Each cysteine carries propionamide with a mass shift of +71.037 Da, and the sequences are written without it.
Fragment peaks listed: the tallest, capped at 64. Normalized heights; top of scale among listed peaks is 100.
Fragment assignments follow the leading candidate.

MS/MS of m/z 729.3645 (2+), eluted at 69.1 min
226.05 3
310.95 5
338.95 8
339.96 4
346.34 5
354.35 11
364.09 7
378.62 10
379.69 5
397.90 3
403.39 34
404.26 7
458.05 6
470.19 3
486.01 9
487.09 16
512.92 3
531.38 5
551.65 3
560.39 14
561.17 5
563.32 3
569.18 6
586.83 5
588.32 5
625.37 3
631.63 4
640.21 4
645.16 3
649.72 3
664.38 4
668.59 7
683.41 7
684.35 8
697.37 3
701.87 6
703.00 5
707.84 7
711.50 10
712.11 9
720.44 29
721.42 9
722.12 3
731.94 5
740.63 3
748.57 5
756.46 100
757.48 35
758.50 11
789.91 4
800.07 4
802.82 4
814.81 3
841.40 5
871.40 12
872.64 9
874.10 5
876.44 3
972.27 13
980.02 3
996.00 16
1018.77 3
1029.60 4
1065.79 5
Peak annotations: y3+ +PMR 403.39; y4+ +K 531.38; y6+ +PQ 756.46; y6++ 378.62; y7+ +D 871.40; y8+ +T 972.27; y8++ 487.09; y9++ +F 560.39; b2+ +[Gln->pyro-Glu]-QN 226.05; b3+ +I 338.95; b4+ +F 486.01; b5-H2O+ 569.18; b6-H2O+ 684.35; a3+ 310.95; a4+ 458.05; p-H2O++ 720.44; y3+ isotope 404.26; y6+ isotope 757.48
Assignment: [Gln->pyro-Glu]-QNIFTDPQKPMR - 0.99
Modified residues: cyclisation to pyroglutamate on the N-terminus | Precursor mass error: +0.8 ppm | Bonds covered: 7 of 11 | From protein: Acetyl-CoA synthase subunit gamma (CPZ25_018695, A0A4V1GMH0) | Location: 309-320 | Stretches of unproven order: Q1-N2, P7-Q8, P10-R12

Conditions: The sample originates from Eubacterium maltosivorans. Digestion was done with trypsin. Fragment spectra were generated by CID and measured on LTQ Orbitrap. Fragments were measured at unit resolution, so match them within 0.5 m/z.